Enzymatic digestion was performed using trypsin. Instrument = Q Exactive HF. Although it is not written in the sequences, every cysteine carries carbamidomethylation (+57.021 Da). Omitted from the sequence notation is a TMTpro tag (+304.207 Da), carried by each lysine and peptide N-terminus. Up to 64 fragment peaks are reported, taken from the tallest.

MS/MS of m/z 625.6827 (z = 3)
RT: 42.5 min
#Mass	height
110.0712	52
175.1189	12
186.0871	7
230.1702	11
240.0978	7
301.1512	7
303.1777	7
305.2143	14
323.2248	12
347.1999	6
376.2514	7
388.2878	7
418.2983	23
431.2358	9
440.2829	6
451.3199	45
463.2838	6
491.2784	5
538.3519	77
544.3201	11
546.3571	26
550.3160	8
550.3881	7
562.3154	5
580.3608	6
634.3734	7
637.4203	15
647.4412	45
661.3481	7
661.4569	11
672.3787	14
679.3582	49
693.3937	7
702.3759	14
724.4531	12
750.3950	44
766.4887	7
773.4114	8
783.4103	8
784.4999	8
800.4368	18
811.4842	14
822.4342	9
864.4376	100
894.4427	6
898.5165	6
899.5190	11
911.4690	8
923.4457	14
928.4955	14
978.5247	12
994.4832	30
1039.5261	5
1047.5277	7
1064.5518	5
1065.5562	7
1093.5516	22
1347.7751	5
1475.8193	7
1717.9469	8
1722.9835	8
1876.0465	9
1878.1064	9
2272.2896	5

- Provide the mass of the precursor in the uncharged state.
  1874.026 Da, i.e. (m/z − 1.00728) × 3.

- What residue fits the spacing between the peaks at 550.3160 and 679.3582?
  The interval measures 129.0422 and matches glutamate (E), residue mass 129.0426.

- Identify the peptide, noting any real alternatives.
  ASSEANISSSVSK
Match probability: 99%

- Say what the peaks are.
  y1 451.3199, y2 538.3519, y3 637.4203, y4 724.4531, y5 811.4842, y6 898.5165, b1 376.2514, b2 463.2838, b3 550.3160, b4 679.3582, b5 750.3950, b6 864.4376, b8 1064.5518, b4-H2O 661.3481, b8-NH3 1047.5277, int(AN) 186.0871, cleaved tag 305.2143